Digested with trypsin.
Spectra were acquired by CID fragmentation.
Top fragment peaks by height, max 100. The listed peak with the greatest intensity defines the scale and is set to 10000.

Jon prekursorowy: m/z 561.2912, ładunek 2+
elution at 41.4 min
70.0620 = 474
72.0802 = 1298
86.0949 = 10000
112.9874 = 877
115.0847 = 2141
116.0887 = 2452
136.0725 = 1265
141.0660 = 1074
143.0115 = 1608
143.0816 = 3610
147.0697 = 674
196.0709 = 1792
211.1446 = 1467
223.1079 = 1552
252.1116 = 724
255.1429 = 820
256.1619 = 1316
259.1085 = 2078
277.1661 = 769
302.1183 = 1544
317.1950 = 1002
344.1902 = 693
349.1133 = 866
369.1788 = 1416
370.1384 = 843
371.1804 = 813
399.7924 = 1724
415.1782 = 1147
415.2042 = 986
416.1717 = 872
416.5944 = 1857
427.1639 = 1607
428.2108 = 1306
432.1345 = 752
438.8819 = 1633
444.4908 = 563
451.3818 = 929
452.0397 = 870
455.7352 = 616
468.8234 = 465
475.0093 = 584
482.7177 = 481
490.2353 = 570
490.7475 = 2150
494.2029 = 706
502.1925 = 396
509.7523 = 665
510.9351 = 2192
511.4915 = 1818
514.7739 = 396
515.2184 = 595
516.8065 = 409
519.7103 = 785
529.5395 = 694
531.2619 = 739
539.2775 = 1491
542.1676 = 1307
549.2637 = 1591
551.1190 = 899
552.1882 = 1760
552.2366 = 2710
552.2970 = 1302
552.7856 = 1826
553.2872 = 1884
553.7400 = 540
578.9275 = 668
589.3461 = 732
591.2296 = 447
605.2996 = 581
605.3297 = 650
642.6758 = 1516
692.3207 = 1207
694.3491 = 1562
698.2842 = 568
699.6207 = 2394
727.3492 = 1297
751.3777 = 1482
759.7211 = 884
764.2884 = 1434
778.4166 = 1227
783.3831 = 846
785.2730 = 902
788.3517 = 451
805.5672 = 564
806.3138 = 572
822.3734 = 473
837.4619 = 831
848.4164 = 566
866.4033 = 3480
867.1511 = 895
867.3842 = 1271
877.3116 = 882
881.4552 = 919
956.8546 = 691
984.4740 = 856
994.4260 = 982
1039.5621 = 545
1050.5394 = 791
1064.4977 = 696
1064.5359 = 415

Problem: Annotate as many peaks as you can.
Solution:
  86.0949 imm(L/I)
  143.0816 b2
  866.4033 y8
  115.0847 a2
  694.3491 y6
  751.3777 y7
  256.1619 b3
  428.2108 b5
  317.1950 y3
  1050.5394 y10

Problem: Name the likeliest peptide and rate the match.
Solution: AAIDGEFTAAR (prob. 90%)

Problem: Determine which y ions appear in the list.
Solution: y3, y6, y7, y8 and y10.

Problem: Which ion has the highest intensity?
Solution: Peak m/z 86.0949 -> imm(L/I): the immonium ion of leucine or isoleucine.

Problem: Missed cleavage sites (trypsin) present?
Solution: There are none.

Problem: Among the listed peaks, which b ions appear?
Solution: b2, b3 and b5.